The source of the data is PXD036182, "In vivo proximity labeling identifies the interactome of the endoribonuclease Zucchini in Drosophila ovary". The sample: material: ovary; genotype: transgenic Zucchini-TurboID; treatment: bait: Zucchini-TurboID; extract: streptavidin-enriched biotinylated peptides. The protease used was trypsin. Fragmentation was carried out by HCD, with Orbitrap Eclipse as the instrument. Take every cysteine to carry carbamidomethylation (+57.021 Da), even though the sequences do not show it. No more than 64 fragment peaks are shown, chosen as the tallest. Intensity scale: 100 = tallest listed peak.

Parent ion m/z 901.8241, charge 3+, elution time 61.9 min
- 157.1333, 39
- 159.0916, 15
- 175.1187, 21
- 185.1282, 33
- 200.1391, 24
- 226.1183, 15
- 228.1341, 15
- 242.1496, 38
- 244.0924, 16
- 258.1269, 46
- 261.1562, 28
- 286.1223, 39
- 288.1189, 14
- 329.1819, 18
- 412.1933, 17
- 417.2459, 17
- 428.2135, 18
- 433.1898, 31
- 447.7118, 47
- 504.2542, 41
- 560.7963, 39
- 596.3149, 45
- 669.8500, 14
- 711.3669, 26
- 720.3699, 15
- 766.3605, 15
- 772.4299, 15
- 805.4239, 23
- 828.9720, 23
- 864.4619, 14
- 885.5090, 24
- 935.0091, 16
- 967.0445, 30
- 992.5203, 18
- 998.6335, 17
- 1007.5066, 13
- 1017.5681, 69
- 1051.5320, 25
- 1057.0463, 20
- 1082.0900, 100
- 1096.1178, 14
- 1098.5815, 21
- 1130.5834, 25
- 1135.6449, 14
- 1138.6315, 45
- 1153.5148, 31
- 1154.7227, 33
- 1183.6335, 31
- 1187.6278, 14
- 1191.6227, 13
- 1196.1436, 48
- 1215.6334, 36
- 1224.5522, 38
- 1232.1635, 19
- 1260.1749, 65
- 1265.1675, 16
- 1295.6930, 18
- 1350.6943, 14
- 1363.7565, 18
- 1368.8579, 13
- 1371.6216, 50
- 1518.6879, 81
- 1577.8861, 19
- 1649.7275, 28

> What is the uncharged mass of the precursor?
First m/z − 1.00728, then × 3: 2702.450 Da.

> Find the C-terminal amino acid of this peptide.
The residue is arginine (R).

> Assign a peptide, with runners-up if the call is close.
1. LAGADIETYLLEKARVISQQSLER (confident, 99%)

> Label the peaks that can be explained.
{"a2": 157.1333, "y1": 175.1187, "b2": 185.1282, "b3": 242.1496, "int(GAD)": 244.0924, "int(EKA)": 329.1819, "y3": 417.2459, "b5": 428.2135, "y13^2+": 772.4299, "y14^2+": 828.9720, "y15^2+": 885.5090, "y16^2+": 967.0445, "y17^2+": 1017.5681, "y18^2+": 1082.0900, "y19^2+": 1138.6315, "y20-NH3^2+": 1187.6278, "y20^2+": 1196.1436, "y22^2+": 1260.1749, "y23^2+": 1295.6930}